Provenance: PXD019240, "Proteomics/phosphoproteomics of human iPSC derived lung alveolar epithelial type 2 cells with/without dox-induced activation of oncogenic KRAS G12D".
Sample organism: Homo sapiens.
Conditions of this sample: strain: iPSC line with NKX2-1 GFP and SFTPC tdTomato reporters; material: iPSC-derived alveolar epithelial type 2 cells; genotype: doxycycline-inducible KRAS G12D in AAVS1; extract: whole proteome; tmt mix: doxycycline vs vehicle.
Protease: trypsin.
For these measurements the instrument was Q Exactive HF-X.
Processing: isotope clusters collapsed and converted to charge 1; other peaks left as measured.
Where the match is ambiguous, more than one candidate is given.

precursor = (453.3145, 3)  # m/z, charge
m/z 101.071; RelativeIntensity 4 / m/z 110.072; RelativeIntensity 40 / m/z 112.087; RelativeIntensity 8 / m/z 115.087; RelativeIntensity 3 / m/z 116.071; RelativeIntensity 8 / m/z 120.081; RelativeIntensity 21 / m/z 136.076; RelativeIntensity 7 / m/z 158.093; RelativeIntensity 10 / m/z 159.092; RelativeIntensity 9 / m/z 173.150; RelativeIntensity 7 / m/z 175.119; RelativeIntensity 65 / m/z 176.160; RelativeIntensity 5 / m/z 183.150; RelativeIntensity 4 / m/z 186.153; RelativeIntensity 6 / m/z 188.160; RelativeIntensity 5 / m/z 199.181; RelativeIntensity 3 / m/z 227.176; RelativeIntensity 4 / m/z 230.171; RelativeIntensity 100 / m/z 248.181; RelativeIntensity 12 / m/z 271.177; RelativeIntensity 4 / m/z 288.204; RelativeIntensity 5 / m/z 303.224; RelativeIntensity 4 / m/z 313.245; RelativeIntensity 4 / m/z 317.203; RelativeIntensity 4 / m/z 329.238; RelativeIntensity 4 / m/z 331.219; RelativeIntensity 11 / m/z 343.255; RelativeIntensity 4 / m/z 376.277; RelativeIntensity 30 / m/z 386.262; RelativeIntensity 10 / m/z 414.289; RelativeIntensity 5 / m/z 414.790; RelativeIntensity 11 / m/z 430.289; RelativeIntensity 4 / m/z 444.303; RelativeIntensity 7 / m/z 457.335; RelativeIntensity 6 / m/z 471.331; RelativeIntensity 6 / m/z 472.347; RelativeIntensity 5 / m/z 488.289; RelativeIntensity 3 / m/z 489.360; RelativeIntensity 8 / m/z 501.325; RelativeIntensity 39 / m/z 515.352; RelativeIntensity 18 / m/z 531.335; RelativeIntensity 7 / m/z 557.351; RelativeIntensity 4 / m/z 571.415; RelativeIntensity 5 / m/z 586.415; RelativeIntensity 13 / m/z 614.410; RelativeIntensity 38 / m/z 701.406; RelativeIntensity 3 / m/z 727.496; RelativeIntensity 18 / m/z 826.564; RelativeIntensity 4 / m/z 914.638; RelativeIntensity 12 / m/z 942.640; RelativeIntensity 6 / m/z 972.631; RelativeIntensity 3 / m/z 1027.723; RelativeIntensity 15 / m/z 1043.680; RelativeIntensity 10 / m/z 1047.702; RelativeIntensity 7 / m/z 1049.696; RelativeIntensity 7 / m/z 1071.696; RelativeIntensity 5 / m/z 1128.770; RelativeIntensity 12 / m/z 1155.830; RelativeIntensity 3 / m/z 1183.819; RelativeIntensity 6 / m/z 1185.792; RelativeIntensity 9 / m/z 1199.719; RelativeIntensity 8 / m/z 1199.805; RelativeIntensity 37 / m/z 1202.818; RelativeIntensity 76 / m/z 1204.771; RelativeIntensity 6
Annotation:
m/z 112.087: immonium R-NH3
m/z 158.093: y1-NH3+
m/z 175.119: y1+
m/z 230.171: cleaved tag
m/z 303.224: a1+
m/z 331.219: b1+
m/z 444.303: b2+
m/z 501.325: b3+
m/z 515.352: y2-NH3+
m/z 586.415: a4+
m/z 614.410: b4+
m/z 727.496: b5+
m/z 826.564: b6+
m/z 914.638: y6+
m/z 1027.723: y7+
m/z 1155.830: a7+
m/z 1183.819: b7+
Possible sequences:
#1 [+229.1629]-TLGLLVK[+229.1629]R: 99%
Modified residues: a TMT 6/10/11-plex tag on the N-terminus and a TMT 6/10/11-plex tag on K7; Molecular formula: C57[13C]8H118N14[15N]2O14; Mass error: -0.4 ppm; Share of listed intensity explained: 45%; Bonds covered: 7 of 7; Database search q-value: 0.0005; Protein: Partitioning defective 3 homolog (PARD3, Q8TEW0); Taxon: Homo sapiens; Neutral mass: 1356.922 Da; Residues the ladder does not order: none